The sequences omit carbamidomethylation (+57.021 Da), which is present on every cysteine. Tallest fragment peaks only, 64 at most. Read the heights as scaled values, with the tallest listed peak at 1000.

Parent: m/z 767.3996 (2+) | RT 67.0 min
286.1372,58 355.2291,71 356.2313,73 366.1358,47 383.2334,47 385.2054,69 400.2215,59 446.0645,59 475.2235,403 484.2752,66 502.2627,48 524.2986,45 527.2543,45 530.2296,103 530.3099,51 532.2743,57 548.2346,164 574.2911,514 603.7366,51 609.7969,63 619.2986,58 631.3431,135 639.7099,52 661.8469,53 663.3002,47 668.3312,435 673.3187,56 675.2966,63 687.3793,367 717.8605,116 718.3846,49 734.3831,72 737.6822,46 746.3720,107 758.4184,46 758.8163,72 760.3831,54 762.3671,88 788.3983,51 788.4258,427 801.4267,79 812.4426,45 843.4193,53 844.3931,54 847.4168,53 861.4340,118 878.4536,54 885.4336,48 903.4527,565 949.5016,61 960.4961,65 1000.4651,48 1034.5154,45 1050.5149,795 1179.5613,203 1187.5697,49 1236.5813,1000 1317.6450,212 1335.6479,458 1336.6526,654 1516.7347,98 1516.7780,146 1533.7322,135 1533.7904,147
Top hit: VVVGEFDTLVNEGR - 99%
Monoisotopic mass: 1532.7835 Da; Precursor error: +0.8 ppm; Explained intensity: 73%; Bond coverage: 10 of 13; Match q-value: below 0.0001
Fragment annotation: 1236.5813 y11, 1050.5149 y9, 1336.6526 y12 isotope, 903.4527 y8, 574.2911 y5, 1335.6479 y12, 668.3312 y12++, 788.4258 y7, 475.2235 y4, 687.3793 y6, 1317.6450 y12-H2O, 1179.5613 y10, 1533.7904 precursor, 631.3431 b6, 717.8605 y13++, 746.3720 b7, 355.2291 b4, 385.2054 internal VVGE, 484.2752 b5, 960.4961 b9, 609.7969 y11-H2O++, 286.1372 internal VGE, 847.4168 b8, 885.4336 y8-H2O

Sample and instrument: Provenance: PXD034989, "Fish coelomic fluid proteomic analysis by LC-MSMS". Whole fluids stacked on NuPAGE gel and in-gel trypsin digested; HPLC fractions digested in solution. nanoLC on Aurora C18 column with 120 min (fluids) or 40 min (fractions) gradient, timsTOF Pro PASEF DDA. The protease here was trypsin. Instrument | timsTOF Pro.